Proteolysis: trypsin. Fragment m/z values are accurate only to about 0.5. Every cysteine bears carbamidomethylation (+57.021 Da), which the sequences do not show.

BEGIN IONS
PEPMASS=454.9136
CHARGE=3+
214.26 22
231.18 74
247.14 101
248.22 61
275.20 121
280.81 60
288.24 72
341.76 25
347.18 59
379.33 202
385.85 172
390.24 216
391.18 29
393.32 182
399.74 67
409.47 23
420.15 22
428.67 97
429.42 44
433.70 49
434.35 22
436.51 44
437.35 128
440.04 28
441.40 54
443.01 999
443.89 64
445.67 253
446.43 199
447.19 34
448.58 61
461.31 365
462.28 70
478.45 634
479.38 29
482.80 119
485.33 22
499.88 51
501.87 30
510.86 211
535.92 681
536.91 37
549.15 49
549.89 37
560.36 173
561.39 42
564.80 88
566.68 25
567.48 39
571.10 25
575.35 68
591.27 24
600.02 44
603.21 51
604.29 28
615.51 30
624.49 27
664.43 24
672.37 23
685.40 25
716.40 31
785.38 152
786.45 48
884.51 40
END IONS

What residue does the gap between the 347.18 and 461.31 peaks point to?
The gap amounts to 114.13; the matching residue is asparagine (N) at residue mass 114.04.

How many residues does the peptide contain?
12 residues.

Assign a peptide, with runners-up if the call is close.
EYDGKPLVNVTK
Confidence: 99%

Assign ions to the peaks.
275.20  b2-H2O
347.18  y3
385.85  y7++
390.24  b3-H2O
391.18  b3-H2O iso1
393.32  b7-H2O++
443.01  b8-H2O++
461.31  y4
462.28  y4 iso1
478.45  y9++
535.92  y10++
560.36  y5
561.39  y5 iso1
785.38  b7-H2O
786.45  b7-H2O iso1

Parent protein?
Histidine kinase/HSP90-like ATPase domain-containing protein (A0A8W8HTP1), residues 547 to 558; the same sequence is also encoded elsewhere (other genes: 7).

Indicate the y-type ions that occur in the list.
y3, y4, y5, y7, y9 and y10.

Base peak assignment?
The m/z 443.01 peak is b8-H2O++, meaning the first 8 residues (EYDGKPLV), charge 2+ after loss of water.